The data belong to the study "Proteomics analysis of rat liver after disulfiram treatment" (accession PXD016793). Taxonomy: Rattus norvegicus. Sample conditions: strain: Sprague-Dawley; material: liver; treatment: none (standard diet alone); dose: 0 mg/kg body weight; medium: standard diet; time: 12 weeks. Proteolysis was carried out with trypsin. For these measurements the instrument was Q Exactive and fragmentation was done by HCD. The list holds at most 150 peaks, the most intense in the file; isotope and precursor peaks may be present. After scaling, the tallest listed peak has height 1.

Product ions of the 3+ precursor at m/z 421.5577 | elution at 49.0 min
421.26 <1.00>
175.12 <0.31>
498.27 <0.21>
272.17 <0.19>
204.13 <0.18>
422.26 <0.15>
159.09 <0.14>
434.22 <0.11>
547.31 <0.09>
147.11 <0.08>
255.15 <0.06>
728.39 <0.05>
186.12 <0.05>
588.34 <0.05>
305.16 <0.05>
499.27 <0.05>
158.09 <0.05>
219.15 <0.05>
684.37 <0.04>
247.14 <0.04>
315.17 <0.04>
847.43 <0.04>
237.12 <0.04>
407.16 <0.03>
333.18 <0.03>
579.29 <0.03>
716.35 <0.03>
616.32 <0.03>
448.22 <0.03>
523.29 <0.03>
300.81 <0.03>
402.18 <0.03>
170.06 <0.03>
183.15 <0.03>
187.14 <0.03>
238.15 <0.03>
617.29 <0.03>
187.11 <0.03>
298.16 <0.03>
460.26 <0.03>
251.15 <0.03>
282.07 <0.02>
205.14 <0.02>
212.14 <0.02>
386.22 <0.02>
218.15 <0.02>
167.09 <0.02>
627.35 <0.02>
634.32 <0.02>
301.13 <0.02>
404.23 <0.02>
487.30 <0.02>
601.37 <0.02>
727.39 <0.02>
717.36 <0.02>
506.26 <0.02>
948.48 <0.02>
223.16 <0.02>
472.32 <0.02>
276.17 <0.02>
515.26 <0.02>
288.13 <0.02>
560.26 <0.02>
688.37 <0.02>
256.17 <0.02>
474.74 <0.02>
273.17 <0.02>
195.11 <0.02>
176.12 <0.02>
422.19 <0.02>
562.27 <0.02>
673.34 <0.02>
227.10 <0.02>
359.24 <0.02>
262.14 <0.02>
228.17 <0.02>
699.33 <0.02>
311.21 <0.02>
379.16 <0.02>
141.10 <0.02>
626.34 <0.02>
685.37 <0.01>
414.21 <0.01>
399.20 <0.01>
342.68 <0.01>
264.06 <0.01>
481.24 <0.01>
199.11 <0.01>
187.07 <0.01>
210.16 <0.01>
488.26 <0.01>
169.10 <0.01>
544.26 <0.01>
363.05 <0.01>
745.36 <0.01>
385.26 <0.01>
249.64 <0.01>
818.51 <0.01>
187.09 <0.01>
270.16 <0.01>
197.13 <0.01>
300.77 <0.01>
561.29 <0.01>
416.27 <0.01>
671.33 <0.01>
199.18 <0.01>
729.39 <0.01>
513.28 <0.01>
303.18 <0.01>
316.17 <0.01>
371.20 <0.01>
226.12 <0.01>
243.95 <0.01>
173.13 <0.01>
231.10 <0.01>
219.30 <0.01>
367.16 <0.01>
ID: KWTYHLTEGK (95%)
Calculated mass: 1261.6455 Da | Source protein: Apolipoprotein M (Apom, P14630) | Position in protein: 99-108 | Taxon: Rattus norvegicus | Order not shown by the fragments: K1-W2
Peaks accounted for: y2 at 204.13, imm(W) at 159.09, y4 at 434.22, y5 at 547.31, y1 at 147.11, y2-18 at 186.12, b2^2+ at 158.09, y6 at 684.37, y3-18 at 315.17, y7 at 847.43, y3 at 333.18, b4 at 579.29, b5 at 716.35, int TYH at 402.18, y2-17 at 187.11, b2-17 at 298.16, y2 M+1 at 205.14, y3^2+ at 167.09, y8 at 948.48, int TYHL at 515.26, y8^2+ at 474.74, b4-17 at 562.27, y6 M+1 at 685.37, int YHL at 414.21, b3-17 at 399.20, y6^2+ at 342.68, int HLTE at 481.24, b4-18 at 561.29, y3-18 M+1 at 316.17